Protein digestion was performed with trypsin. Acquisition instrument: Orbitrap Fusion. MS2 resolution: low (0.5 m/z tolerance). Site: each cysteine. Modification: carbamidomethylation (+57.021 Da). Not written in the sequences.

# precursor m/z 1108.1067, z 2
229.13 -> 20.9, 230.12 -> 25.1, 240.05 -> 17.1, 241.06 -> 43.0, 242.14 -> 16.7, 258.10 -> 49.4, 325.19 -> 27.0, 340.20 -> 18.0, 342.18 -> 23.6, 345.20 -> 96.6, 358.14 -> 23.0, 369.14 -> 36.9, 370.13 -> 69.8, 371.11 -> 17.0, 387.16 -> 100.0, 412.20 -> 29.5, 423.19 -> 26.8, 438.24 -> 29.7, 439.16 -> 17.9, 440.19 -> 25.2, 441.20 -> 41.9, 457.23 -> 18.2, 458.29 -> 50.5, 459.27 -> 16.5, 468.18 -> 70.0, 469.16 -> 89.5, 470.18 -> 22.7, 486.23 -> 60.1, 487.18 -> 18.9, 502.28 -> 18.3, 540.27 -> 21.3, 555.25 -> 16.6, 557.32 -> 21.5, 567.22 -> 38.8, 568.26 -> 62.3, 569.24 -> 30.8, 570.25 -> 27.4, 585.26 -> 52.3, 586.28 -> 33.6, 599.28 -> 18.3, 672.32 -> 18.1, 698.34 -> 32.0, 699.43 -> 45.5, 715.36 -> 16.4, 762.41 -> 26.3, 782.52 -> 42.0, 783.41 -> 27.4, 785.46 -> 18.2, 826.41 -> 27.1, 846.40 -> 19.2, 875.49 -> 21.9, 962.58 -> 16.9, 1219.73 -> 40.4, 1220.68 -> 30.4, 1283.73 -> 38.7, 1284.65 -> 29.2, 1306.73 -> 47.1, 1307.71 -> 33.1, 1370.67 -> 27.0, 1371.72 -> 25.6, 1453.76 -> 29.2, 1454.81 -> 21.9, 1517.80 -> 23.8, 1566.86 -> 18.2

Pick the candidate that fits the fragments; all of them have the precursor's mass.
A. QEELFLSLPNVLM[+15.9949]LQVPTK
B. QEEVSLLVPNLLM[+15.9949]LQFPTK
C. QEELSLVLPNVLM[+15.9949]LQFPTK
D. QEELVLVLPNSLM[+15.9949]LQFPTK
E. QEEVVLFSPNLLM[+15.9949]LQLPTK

Answer: E

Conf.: 99%
Fragment ions: 345.20 y(3); 458.29 y(4); 699.43 y(6); 846.40 y(7); 1283.73 y(11); 1370.67 y(12); 1517.80 y(13); 258.10 b(2); 387.16 b(3); 486.23 b(4); 585.26 b(5); 698.34 b(6); 440.19 y(4)-18; 240.05 b(2)-18; 241.06 b(2)-17; 369.14 b(3)-18; 370.13 b(3)-17; 468.18 b(4)-18; 469.16 b(4)-17; 567.22 b(5)-18; 568.26 b(5)-17; 557.32 a(5); 230.12 a(2) or y(2)-18; 371.11 b(3)-17 isotope; 459.27 y(4) isotope; 470.18 b(4)-17 isotope; 487.18 b(4) isotope; 569.24 b(5)-17 isotope; 1284.65 y(11) isotope; 1371.72 y(12) isotope